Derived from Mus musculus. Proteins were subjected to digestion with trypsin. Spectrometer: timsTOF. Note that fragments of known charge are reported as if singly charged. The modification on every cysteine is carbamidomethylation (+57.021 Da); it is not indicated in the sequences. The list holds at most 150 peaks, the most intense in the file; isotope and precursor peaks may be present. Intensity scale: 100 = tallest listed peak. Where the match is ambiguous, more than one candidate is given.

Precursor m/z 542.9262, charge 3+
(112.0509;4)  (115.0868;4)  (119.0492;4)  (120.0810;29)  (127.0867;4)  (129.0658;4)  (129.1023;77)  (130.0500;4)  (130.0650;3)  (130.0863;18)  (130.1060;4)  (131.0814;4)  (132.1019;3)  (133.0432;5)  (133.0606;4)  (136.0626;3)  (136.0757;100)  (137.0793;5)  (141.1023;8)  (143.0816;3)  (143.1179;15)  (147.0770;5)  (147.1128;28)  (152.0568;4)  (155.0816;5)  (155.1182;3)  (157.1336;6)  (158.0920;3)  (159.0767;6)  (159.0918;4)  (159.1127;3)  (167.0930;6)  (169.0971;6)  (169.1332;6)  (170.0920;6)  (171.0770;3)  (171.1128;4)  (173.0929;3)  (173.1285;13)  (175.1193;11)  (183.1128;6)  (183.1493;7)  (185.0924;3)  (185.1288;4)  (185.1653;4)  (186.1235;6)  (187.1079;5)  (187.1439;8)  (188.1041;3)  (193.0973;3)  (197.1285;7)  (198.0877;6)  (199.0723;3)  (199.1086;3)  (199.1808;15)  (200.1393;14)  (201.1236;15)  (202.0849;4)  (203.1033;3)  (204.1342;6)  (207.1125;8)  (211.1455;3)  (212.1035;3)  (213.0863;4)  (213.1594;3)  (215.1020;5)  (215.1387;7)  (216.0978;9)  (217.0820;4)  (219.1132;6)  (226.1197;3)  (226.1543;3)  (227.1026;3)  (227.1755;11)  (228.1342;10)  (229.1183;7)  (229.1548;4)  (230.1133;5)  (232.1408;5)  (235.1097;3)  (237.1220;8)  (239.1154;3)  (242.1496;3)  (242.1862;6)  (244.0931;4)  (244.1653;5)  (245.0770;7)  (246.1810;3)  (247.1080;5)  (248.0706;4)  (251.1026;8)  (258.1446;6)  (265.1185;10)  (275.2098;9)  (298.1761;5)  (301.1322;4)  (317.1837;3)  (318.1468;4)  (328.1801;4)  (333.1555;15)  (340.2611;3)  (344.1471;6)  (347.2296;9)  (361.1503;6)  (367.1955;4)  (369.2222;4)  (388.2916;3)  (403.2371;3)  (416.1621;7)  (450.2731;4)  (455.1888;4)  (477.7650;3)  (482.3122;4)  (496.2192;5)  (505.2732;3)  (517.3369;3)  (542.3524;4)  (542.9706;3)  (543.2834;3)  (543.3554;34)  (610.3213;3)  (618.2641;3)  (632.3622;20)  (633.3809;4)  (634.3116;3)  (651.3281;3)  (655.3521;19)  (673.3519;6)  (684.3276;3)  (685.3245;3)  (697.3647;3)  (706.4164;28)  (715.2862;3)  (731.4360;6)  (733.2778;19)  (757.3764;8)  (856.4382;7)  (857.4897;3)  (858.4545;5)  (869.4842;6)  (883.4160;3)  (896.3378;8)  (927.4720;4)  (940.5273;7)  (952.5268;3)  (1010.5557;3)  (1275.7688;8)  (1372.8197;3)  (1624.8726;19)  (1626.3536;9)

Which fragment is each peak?
y1-H2O at 129.1023; y1-NH3 at 130.0863; immonium Y at 136.0757; immonium Y 13C at 137.0793; y1 at 147.1128; a2 at 251.1026; y2 at 275.2098; int VDE at 344.1471; y3 at 388.2916; b3 at 416.1621; int HTTD at 455.1888; y8(2+) at 505.2732; y4 at 517.3369; b5 at 618.2641; y5 at 632.3622; y6 at 731.4360; b6 at 733.2778; b7 at 896.3378

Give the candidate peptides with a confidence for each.
DYHTTDYVDEIKK (prob. 0.99)